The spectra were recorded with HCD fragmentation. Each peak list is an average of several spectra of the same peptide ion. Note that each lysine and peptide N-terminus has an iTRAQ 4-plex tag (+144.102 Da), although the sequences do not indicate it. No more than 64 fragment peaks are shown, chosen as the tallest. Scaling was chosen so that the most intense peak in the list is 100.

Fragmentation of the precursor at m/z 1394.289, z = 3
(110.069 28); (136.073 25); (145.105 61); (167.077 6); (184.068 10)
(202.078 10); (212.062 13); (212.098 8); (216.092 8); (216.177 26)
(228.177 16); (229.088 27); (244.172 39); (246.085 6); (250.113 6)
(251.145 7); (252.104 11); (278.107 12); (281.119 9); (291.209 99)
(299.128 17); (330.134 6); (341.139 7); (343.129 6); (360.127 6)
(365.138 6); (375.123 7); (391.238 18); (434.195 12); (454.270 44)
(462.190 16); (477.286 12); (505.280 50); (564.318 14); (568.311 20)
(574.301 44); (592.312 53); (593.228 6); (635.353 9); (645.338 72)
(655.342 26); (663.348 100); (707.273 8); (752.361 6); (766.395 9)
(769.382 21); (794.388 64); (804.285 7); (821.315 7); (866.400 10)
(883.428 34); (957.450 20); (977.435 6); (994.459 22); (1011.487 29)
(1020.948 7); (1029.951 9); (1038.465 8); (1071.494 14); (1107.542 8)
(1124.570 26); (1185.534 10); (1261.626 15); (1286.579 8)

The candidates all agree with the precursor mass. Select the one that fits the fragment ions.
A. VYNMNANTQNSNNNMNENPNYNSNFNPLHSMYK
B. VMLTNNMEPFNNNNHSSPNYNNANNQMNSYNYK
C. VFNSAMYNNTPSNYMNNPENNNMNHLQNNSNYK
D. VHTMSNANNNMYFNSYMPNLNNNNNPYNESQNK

Choice C (VFNSAMYNNTPSNYMNNPENNNMNHLQNNSNYK).

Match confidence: high, 99%
Annotation: 291.21 (y1) | 454.27 (y2) | 568.31 (y3) | 655.34 (y4) | 769.38 (y5) | 883.43 (y6) | 1011.49 (y7) | 1124.57 (y8) | 1261.63 (y9) | 244.17 (b1) | 391.24 (b2) | 505.28 (b3) | 592.31 (b4) | 663.35 (b5) | 794.39 (b6) | 957.45 (b7) | 1071.49 (b8) | 1185.53 (b9) | 1286.58 (b10) | 752.36 (y5-NH3) | 866.40 (y6-NH3) | 994.46 (y7-NH3) | 1107.54 (y8-NH3) | 574.30 (b4-H2O) | 645.34 (b5-H2O) | 216.18 (a1) | 477.29 (a3) | 564.32 (a4) | 635.35 (a5) | 766.40 (a6) | 184.07 (internal-NS-H2O) | 202.08 (internal-NS) | 212.10 (internal-NP) | 216.09 (internal-NT) | 229.09 (internal-NN) | 246.09 (internal-MN) | 250.11 (internal-YN-CO) | 251.15 (internal-HL) | 252.10 (internal-NH) | 278.11 (internal-YN) | 281.12 (internal-PSN-H2O) | 299.13 (internal-PSN) | 330.13 (internal-NNT) | 341.14 (internal-NPE) | 343.13 (internal-NNN) | 360.13 (internal-MNN) | 365.14 (internal-SNY) | 462.19 (internal-PSNY) | 593.23 (internal-PSNYM) | 707.27 (internal-PSNYMN) | 110.07 (H immonium) | 136.07 (Y immonium) | 145.11 (intact tag)